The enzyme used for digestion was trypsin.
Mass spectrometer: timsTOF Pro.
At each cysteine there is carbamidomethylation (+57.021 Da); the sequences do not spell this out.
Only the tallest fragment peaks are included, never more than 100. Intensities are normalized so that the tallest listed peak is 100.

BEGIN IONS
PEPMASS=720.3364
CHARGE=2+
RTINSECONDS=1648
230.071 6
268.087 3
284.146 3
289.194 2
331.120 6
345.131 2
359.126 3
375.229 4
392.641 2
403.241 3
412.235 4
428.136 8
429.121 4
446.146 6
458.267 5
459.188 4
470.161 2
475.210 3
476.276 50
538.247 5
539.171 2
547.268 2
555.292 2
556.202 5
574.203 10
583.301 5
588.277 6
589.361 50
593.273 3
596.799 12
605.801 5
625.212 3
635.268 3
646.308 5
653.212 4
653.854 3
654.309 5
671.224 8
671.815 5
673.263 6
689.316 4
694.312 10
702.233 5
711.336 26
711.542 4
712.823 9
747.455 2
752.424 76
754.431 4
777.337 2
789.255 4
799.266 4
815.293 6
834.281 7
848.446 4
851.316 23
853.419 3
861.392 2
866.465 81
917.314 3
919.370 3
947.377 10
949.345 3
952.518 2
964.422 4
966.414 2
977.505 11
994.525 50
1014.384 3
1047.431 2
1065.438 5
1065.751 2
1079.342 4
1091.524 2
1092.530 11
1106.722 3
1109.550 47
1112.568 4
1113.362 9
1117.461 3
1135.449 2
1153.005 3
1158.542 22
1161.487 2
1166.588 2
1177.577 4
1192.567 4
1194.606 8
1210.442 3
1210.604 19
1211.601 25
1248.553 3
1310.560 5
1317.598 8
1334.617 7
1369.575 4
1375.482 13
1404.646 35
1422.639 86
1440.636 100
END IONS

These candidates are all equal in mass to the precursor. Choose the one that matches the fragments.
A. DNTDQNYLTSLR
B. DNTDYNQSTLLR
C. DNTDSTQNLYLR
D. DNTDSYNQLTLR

A, i.e. DNTDQNYLTSLR.

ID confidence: very high, 99%
Matched peaks: 230.07 = b2; 331.12 = b3; 375.23 = y3; 428.14 = b4-H2O; 429.12 = b4-NH3; 446.15 = b4; 458.27 = y4-H2O; 476.28 = y4; 556.20 = b5-H2O; 574.20 = b5; 589.36 = y5; 596.80 = y10-H2O++; 605.80 = y10++; 654.31 = y11-NH3++; 671.22 = b6-NH3; 711.34 = precursor-H2O++; 752.42 = y6; 834.28 = b7-NH3; 848.45 = y7-H2O; 851.32 = b7; 866.47 = y7; 947.38 = b8-NH3; 977.51 = y8-NH3; 994.53 = y8; 1047.43 = b9-H2O; 1065.44 = b9; 1091.52 = y9-H2O; 1092.53 = y9-NH3; 1109.55 = y9; 1135.45 = b10-NH3; 1192.57 = y10-H2O; 1210.60 = y10; 1211.60 = y10 iso1